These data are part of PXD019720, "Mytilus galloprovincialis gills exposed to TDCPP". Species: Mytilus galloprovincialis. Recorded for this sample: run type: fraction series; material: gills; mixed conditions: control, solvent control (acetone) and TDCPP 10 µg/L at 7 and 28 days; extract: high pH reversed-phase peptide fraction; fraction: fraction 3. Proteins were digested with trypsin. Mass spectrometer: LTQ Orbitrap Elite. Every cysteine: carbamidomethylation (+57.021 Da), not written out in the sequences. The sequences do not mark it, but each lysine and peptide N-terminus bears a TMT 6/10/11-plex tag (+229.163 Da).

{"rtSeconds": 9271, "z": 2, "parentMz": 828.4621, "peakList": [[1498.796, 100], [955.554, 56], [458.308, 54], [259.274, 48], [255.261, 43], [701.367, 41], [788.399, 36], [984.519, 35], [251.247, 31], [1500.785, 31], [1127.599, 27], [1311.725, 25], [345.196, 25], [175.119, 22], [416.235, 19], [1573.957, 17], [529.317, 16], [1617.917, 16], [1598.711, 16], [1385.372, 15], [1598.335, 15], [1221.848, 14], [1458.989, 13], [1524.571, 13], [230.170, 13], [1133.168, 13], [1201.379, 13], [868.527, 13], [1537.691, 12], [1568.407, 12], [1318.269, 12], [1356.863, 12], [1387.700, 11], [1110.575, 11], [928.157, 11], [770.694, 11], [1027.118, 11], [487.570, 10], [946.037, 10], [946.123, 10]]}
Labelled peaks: y1 = 175.119, whole tag = 230.170, b1 = 345.196, b2 = 416.235, y4 = 458.308, b3 = 529.317, b5 = 701.367, b6 = 788.399, y8 = 868.527, y9 = 955.554, b8 = 984.519, y11-NH3 = 1110.575, y11 = 1127.599, y13 = 1311.725
Assignment: DALGDSPVVDAIVR, firm, 99%
Cleavages seen: 8 of 13
Neutral mass: 1654.910 Da